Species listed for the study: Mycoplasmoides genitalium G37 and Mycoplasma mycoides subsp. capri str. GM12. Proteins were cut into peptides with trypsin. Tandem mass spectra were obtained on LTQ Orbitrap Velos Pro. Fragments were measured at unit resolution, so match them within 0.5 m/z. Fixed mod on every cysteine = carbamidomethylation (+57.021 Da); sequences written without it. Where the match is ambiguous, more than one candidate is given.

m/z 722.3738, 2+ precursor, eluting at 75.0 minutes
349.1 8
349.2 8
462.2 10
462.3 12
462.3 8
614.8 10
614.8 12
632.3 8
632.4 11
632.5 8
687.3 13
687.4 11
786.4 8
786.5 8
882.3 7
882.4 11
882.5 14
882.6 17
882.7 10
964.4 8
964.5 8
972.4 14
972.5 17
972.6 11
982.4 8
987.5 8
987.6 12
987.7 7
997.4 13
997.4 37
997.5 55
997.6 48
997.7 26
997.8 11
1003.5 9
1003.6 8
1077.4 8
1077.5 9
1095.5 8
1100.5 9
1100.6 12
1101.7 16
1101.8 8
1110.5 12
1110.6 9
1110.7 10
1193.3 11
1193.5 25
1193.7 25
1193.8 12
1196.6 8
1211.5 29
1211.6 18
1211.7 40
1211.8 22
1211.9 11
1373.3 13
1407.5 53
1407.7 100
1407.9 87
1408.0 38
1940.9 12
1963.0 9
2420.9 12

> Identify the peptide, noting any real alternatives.
MTTIDYSAVLTTK
Conf.: 0.99

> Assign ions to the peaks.
349.2 -> y3, 462.3 -> y4, 632.4 -> y6, 882.6 -> y8, 964.4 -> b9-H2O, 982.4 -> b9, 997.5 -> y9, 1077.5 -> b10-H2O, 1095.5 -> b10, 1110.5 -> y10, 1193.7 -> y11-H2O, 1196.6 -> b11, 1211.7 -> y11

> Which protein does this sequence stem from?
Large ribosomal subunit protein uL2 (rplB, Q6MSM8, Mycoplasma mycoides), residues 16 to 28.

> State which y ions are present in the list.
y3, y4, y6, y8, y9, y10 and y11.

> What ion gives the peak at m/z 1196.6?
You are looking at b11 at m/z 1196.6, which corresponds to the first 11 residues (MTTIDYSAVLT), charge 1+.

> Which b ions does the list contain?
b9, b10 and b11.